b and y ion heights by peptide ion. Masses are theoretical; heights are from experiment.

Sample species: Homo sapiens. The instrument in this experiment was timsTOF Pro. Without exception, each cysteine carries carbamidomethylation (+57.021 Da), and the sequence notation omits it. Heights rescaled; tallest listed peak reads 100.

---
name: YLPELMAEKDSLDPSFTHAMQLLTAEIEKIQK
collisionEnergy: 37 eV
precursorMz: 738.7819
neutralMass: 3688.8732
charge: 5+
productMz: [516.350, 616.334, 645.393, 753.363, 758.477, 772.939, 876.987, 887.520, 958.557, 1044.562, 1059.604, 1093.088, 1150.601, 1285.773]
relInt: [63, 52, 77, 51, 100, 57, 89, 60, 48, 6, 14, 45, 84, 48]
assignment: ["y4", "b5", "y5", "b13^2", "y6", "y13^2", "y15^2", "y7", "y8", "y18^2", "y9", "y19^2", "y20^2", "y11"]

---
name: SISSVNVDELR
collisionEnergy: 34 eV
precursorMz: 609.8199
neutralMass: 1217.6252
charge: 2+
productMz: [201.123, 417.246, 532.273, 631.341, 745.384, 844.452, 931.484, 1018.516]
relInt: [100, 76, 45, 39, 59, 58, 30, 27]
assignment: ["b2", "y3", "y4", "y5", "y6", "y7", "y8", "y9"]

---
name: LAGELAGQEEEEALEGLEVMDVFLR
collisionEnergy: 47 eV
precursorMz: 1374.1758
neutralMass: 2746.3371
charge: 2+
productMz: [371.193, 435.271, 484.277, 534.340, 555.314, 612.335, 649.367, 740.394, 780.407, 869.436, 879.476, 1008.518, 1178.624, 1256.564, 1307.666, 1491.788]
relInt: [91, 72, 61, 56, 74, 50, 43, 89, 100, 39, 100, 42, 49, 40, 42, 38]
assignment: ["b4", "y3", "b5", "y4", "b6", "b7", "y5", "b8", "y6", "b9", "y7", "y8", "y10", "b12", "y11", "y13"]

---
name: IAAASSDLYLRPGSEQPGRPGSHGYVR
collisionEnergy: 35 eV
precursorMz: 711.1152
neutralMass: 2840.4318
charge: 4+
productMz: [256.166, 327.203, 655.839, 840.914, 872.437, 1293.644]
relInt: [39, 38, 100, 48, 33, 43]
assignment: ["b3", "b4", "y12^2", "y16^2", "y8", "y24^2"]